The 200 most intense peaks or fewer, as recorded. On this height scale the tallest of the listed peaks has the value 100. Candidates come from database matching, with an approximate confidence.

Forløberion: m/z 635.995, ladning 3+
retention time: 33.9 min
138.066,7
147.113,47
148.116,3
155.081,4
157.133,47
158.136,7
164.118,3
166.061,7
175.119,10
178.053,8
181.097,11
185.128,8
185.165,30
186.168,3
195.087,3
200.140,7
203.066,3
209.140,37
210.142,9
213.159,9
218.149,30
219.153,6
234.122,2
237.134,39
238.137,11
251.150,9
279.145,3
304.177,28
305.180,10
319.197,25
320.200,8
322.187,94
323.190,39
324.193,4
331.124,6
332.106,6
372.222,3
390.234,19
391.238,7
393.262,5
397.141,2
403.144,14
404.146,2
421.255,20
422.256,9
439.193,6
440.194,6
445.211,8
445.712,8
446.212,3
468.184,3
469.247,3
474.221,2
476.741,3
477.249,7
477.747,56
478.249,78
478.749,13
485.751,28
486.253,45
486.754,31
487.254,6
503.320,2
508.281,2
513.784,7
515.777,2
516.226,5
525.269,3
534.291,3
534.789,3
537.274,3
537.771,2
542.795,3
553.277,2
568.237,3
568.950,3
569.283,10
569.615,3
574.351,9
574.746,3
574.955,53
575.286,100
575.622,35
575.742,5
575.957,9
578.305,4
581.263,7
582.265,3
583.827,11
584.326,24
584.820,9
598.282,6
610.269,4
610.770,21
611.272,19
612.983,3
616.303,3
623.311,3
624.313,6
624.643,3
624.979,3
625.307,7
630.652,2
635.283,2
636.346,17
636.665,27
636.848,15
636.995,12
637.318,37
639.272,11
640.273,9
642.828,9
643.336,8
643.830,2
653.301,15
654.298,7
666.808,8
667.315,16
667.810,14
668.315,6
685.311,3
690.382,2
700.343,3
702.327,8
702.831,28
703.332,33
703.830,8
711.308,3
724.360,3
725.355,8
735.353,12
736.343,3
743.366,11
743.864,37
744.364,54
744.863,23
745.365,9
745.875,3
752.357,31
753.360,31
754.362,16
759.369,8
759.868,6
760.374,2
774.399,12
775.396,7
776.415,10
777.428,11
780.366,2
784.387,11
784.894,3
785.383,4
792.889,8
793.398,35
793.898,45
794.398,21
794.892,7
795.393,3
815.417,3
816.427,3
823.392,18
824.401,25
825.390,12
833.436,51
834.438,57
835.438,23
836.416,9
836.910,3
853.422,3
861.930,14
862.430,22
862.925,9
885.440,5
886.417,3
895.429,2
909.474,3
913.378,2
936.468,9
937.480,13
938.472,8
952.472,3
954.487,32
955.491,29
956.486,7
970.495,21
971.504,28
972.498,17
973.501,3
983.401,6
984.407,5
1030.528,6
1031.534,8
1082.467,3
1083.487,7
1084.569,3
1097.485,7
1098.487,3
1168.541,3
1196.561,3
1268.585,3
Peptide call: AIHVSDEALHGSDAIATAK
Reliability: firm, 99%
Other contenders: -
Chemical formula: C81H132N24O29
Theoretical neutral mass: 1904.9592 Da
Matched intensity: 29%
Bonds covered: 16 of 18
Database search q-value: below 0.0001
Protein match: Electron transfer flavoprotein subunit beta (RAM_08400, A0A9R0U750)
Taxon: Amycolatopsis mediterranei
Order taken from the database: A1-I2, S12-D13
Labelled peaks:
322.187 → b3
833.436 → y9
147.113 → y1
157.133 → a2
323.190 → b3 isotope
752.357 → b7
753.360 → b7 isotope
218.149 → y2
304.177 → b3-H2O
485.751 → y10 2+
319.197 → y3
970.495 → y10
421.255 → b4
390.234 → y4
823.392 → b8
754.362 → b7 2nd isotope
403.144 → int SDEA
743.366 → y15 2+
784.387 → y16-NH3 2+
776.415 → y8
305.180 → b3-H2O isotope
422.256 → b4 isotope
574.351 → y6
936.468 → b9
666.808 → b13 2+
185.128 → b2
702.327 → b14 2+
792.889 → y16 2+
320.200 → y3 isotope
158.136 → a2 isotope
391.238 → y4 isotope
200.140 → y2-H2O
219.153 → y2 isotope
439.193 → int HVSD
332.106 → int SDE
331.124 → int GSDA
393.262 → a4
324.193 → b3 2nd isotope
784.894 → y16-NH3 2+ isotope
795.393 → a8
623.311 → b6
815.417 → y9-H2O
372.222 → y4-H2O
724.360 → a7
816.427 → y9-H2O isotope
148.116 → y1 isotope
537.274 → b10 2+
952.472 → y10-H2O
476.741 → y10-H2O 2+
508.281 → b5
503.320 → y5
404.146 → int SDEA isotope
537.771 → b10 2+ isotope

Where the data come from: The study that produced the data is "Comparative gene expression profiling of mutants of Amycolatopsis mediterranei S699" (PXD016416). The sample was taken from Amycolatopsis mediterranei S699. Sample conditions: material: cells. Digestion: trypsin. The measurements were made on Q Exactive.